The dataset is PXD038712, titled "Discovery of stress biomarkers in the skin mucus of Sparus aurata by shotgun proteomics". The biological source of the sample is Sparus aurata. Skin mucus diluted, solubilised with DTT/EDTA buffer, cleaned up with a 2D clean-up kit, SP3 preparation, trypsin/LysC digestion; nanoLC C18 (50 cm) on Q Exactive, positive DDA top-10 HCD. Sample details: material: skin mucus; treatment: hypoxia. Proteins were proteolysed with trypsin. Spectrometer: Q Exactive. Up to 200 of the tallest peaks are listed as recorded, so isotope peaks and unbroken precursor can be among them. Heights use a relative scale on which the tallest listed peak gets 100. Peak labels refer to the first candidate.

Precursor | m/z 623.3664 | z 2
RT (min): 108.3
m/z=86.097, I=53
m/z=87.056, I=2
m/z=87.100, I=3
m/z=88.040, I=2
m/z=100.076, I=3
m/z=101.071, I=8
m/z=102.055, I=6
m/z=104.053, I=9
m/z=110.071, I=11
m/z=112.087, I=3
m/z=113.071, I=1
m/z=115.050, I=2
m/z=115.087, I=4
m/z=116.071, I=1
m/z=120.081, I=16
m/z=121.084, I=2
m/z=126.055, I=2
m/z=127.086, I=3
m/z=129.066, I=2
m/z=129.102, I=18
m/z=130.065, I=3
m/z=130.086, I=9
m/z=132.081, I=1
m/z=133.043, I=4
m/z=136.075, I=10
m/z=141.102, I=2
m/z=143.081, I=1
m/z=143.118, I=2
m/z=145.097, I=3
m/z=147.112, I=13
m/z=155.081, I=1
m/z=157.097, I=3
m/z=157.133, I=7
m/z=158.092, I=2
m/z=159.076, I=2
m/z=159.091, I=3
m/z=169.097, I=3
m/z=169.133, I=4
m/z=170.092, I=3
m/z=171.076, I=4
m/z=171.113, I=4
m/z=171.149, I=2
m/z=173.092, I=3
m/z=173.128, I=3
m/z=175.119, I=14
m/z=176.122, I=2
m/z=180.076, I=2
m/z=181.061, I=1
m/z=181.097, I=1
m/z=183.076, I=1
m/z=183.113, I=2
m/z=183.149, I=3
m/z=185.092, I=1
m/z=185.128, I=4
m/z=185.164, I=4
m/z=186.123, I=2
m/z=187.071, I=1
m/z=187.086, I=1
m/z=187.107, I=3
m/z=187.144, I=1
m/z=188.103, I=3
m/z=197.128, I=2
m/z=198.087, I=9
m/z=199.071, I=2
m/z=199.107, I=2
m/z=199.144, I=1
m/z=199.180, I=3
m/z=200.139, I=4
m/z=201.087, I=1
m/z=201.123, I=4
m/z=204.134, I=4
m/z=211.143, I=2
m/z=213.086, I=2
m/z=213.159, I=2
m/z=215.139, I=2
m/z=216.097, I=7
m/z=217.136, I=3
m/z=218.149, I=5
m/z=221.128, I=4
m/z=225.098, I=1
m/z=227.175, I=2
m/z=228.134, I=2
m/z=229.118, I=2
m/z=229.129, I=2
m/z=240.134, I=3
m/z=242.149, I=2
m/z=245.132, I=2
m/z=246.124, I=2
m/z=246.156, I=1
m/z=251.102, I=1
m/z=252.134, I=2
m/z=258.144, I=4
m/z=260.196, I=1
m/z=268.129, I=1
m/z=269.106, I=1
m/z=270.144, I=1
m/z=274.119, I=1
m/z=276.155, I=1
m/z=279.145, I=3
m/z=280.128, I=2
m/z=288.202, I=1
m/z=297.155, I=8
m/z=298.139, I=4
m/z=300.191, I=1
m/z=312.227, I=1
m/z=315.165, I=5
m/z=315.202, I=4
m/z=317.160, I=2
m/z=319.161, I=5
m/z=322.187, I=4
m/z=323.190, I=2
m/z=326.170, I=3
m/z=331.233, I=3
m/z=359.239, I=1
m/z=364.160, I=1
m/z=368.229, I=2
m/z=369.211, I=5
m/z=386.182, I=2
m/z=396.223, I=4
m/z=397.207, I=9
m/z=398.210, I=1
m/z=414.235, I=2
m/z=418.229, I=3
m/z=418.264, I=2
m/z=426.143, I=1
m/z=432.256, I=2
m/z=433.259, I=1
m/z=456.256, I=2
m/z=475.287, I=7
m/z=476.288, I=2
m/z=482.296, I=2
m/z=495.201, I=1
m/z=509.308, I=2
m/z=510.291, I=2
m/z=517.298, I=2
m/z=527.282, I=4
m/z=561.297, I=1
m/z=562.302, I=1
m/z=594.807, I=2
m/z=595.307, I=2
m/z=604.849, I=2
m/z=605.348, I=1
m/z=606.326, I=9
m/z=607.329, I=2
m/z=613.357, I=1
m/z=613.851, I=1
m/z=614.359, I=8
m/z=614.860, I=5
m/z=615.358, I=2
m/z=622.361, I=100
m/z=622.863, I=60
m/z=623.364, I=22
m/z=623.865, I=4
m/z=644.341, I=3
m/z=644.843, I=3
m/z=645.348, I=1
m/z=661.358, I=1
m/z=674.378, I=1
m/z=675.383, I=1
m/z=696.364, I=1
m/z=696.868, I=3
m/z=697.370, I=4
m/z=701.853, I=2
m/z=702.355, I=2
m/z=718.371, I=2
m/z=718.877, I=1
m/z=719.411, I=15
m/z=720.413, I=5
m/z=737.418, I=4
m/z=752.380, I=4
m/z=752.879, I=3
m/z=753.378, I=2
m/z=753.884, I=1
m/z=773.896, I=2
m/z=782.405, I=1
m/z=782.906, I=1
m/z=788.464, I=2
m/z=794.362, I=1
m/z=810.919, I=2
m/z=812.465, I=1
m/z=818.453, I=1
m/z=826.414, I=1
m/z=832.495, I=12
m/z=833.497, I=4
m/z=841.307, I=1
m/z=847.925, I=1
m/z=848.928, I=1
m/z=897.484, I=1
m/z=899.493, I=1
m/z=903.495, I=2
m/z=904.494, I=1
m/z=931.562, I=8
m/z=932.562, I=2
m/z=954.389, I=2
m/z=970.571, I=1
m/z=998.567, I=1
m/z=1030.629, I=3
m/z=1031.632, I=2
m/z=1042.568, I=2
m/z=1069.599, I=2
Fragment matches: y1 +K = 147.112; y2 +A = 218.149; y3 +L = 331.233; y4 +S = 418.264; y5 +G = 475.287; y6 +M = 606.326; y7 +L = 719.411; y8 +I = 832.495; y9 +V = 931.562; y10 +V = 1030.629; b2 +QS = 216.097; b3 +V = 315.165; b4 +V = 414.235; y1-H2O = 129.102; y1-NH3 = 130.086; y2-H2O = 200.139; y2-NH3 = 201.123; b2-H2O = 198.087; b2-NH3 = 199.071; b3-H2O = 297.155; b3-NH3 = 298.139; b4-H2O = 396.223; b4-NH3 = 397.207; b5-H2O = 509.308; b5-NH3 = 510.291; b9-H2O = 897.484; a1 = 101.071; a2 = 188.103; precursor-H2O^2+ = 614.359; precursor^2+ = 623.364; int(LA-CO) = 157.133; int(SV-H2O) = 169.097; int(VV-CO) = 171.149; int(LA) = 185.128; int(VI-CO) = 185.164; int(SV) = 187.107; int(VV) = 199.144; int(IL-CO) = 199.180; int(VI) = 213.159; int(LM-CO) = 217.136; int(IL) = 227.175; int(GSL-H2O) = 240.134; int(LM) = 245.132; int(GSL) = 258.144; int(VVI) = 312.227; Imm-L/I = 86.097; Imm-M = 104.053; Imm-L/I isotope = 87.100; b4-NH3 isotope = 398.210; y5 isotope = 476.288; y6 isotope = 607.329; precursor-H2O^2+ isotope = 614.860; precursor-H2O^2+ 2nd isotope = 615.358; precursor^2+ isotope = 623.865; y7 isotope = 720.413; y8 isotope = 833.497; y9 isotope = 932.562; y10 isotope = 1031.632
Top candidate: QSVVILMGSLAK
Certainty: very strong
Elemental formula: C55H100N14O16S; Matched intensity: 42%; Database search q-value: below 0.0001; From protein: GCN1 activator of EIF2AK4 (GCN1, A0A671VTA2); Residues: 1305-1316; Taxon: Sparus aurata; Precursor neutral mass: 1244.718 Da